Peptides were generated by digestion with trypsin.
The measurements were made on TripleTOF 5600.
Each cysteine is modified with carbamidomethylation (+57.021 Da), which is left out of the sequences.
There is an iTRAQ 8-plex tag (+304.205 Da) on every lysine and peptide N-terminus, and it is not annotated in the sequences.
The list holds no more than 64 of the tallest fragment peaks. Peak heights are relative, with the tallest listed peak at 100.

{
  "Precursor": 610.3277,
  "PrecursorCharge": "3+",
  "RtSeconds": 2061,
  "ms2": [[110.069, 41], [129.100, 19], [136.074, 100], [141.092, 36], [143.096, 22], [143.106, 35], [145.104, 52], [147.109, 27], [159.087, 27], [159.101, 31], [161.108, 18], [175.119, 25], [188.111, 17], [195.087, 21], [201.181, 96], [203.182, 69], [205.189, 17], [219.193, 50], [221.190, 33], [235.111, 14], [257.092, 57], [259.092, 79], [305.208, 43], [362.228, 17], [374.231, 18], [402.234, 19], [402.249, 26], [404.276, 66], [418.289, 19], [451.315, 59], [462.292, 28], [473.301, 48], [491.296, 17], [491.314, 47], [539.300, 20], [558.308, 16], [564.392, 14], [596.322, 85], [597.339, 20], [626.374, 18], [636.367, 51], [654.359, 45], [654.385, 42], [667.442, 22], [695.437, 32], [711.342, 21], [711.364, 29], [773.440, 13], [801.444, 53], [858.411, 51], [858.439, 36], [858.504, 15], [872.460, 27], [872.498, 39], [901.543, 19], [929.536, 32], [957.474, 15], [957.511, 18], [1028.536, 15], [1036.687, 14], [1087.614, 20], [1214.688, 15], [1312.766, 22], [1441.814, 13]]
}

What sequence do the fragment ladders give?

The precursor, m/z 610.3277 with charge state 3+, has neutral mass 1827.961 Da.

y series, read from the C-terminus, beginning at water plus a proton (19.018):
y1 175.119: +156.101 = R
y? 402.249: +227.130 = a gap that could be A + R, or L/I + N, or Q + V
y? 539.300: +137.051 = H
y? 596.322: +57.022 = G
y? 711.364: +115.042 = D
y? 1028.536: +317.172 = unidentified residues
Difference between MH+ and the last y ion: 800.43 = unidentified residues

Series: b; read from: N-terminus; start: a proton (1.007):
b1 404.276: +403.269 = V with the terminal +304.21
b2 491.314: +87.038 = S
b3 654.385: +163.071 = Y
b4 801.444: +147.059 = F
b5 872.498: +71.054 = A

From b 872.498, y 711.364 and the neutral mass: 246.11 = a gap that could be M(+15.99) + V

These singly charged ions give only part of the sequence: VSYFA[246.11]DGH[227.130]R.

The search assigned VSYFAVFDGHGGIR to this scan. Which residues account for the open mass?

Gap 246.11 -> VF (246.137)
Gap 227.130 -> GGI (227.127)
Peptide mass: 1827.957 Da (calculated).

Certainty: secure, 99%
Ions assigned: 175.119 = y1 | 402.249 = y4 | 539.300 = y5 | 596.322 = y6 | 711.364 = y7 | 858.411 = y8 | 957.474 = y9 | 1028.536 = y10 | 404.276 = b1 | 491.314 = b2 | 654.385 = b3 | 801.444 = b4 | 872.498 = b5 | 473.301 = b2-H2O | 636.367 = b3-H2O | 626.374 = a3 | 110.069 = immonium H | 136.074 = immonium Y